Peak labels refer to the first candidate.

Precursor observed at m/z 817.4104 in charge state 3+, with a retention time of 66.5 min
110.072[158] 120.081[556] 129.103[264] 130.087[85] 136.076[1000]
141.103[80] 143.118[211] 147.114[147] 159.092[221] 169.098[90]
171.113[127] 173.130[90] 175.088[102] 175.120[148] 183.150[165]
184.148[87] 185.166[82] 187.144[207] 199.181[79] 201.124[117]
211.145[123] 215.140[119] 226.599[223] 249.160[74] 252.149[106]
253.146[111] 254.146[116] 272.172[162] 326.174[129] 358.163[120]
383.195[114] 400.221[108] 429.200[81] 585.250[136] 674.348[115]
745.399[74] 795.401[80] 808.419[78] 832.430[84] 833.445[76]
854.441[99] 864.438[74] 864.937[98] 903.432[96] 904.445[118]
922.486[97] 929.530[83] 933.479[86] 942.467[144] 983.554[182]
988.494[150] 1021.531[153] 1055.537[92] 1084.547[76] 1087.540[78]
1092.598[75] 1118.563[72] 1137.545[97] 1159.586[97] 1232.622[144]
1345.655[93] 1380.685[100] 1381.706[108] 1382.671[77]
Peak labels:
* 147.11 = y(1)
* 187.14 = y(3)++
* 1118.56 = y(10)
* 1232.62 = y(11)
* 933.48 = y(16)++
* 585.25 = b(5)
* 795.40 = b(7)
* 942.47 = b(8)
* 1055.54 = b(9)
* 129.10 = y(1)-H2O
* 130.09 = y(1)-NH3
* 110.07 = immonium H
* 120.08 = immonium F
* 136.08 = immonium Y
Hits: {"SC(cam)SHIPLFIYNEDN(deam)DIGTIIK": 0.65, "SC(cam)SHIPLFIYN(deam)EDNDIGTIIK": 0.10}

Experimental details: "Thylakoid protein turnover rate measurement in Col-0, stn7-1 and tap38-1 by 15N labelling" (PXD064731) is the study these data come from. The sample was taken from Arabidopsis thaliana. Sample details: strain: Col-0; genotype: wild type; treatment: 15N metabolic labelling. The protease used was trypsin. Recorded with HCD fragmentation (instrument: Orbitrap Exploris 240).